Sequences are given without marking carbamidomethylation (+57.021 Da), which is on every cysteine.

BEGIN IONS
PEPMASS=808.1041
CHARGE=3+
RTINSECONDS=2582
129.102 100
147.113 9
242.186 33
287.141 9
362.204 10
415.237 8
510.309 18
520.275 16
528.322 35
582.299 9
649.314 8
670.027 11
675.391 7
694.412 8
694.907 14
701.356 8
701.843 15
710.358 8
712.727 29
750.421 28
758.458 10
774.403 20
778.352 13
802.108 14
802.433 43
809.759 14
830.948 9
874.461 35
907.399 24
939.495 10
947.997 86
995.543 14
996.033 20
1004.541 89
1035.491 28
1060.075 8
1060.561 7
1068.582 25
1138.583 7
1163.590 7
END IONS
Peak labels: 129.102 = y1-H2O, 1004.541 = y18 2+, 947.997 = y17 2+, 802.433 = p-NH3 3+, 874.461 = y16 2+, 528.322 = b4, 242.186 = internal IK, 712.727 = y19 3+, 1035.491 = y10, 750.421 = y20 3+, 1068.582 = y19 2+, 907.399 = y9, 996.033 = y18-NH3 2+, 774.403 = y14 2+, 510.309 = b4-H2O, 520.275 = y6, 701.843 = y13-NH3 2+, 802.108 = p-H2O 3+, 995.543 = b16 2+, 778.352 = y8, 670.027 = y18 3+, 362.204 = y4, 758.458 = b12 2+, 939.495 = y17-NH3 2+, 147.113 = y1, 830.948 = y15 2+, 582.299 = y11 2+, 287.141 = b2, 649.314 = y7, 710.358 = y13 2+, 1060.075 = y19-NH3 2+, 701.356 = y13-H2O 2+, 415.237 = b3, 694.412 = b11 2+, 1163.590 = y11, 675.391 = b5
First choice: [+42.0106]-MIKLFSLKQQKKEEESAGGTK, secure, 99%
PTMs: acetylation on the N-terminus | Chemical formula: C106H180N28O34S | From protein: NEDD8-conjugating enzyme Ubc12 (UBE2M, P61081) | Protein positions: 1-21 | Order not fixed by the main ion series: G18-T20

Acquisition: The sample comes from Homo sapiens. The protease used was trypsin. Fragmentation by HCD.